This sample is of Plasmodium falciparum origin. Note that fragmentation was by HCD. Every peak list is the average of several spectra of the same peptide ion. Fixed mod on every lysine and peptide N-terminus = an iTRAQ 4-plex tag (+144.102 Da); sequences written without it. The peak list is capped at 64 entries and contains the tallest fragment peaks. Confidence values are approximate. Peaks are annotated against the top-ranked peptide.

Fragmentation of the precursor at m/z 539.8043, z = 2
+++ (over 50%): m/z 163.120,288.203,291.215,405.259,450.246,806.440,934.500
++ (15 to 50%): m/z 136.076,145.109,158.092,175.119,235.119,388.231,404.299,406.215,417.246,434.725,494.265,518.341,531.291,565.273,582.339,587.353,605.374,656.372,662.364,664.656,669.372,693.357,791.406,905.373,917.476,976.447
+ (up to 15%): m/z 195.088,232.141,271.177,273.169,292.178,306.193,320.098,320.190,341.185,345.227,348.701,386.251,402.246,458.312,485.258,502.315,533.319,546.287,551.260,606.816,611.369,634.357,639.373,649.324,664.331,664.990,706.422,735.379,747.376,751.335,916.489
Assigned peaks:
y1: 175.12
y2: 288.20
y3: 417.25
y4: 546.29
y5: 693.36
y6: 806.44
b1: 273.17
b2: 386.25
b3: 533.32
b4: 662.36
b5: 791.41
y1-NH3: 158.09
y2-NH3: 271.18
prec-NH3 2+: 531.29
cleaved tag: 145.11
Best match: QLFEELR
Confidence: 99%
Mods: only the fixed ones
Formula: C46[13C]3H79N12[15N]O14
Share of listed intensity explained: 30%
Backbone bonds with an ion: 6 of 6
Order not shown by the fragments: none